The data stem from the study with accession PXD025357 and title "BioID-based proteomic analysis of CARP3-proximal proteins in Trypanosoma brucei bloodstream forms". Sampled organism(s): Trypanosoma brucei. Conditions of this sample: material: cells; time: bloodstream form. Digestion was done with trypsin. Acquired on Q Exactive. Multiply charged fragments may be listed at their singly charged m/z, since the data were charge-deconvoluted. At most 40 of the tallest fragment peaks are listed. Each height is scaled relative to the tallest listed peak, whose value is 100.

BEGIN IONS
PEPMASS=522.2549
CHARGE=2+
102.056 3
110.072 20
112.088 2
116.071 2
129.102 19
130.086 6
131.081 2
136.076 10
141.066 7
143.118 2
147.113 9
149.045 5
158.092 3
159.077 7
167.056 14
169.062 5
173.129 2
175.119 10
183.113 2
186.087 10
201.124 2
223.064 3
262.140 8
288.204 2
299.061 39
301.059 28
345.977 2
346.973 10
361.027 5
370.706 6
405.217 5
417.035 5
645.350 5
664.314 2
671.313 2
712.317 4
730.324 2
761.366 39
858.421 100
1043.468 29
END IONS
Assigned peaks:
147.113 y1
262.140 y2
664.314 y6
761.366 y7
858.421 y8
186.087 b2
129.102 y1-H2O
130.086 y1-NH3
169.062 b2-NH3
158.092 a2
102.056 E immonium
Top hit: ANPPSVSEDK
Confidence: 99%
Modified residues: none; Formula: C43H70N12O18; Monoisotopic mass: 1042.4931 Da; Mass error: +2.1 ppm; Share of listed intensity explained: 47%; Protein: Damage-control phosphatase ARMT1-like metal-binding domain-containing protein (Tb07.27E10.470, Q57ZG8); Residues: 405-414; Organism: Trypanosoma brucei; Residues whose order the peaks leave open: A1-N2, S5-E8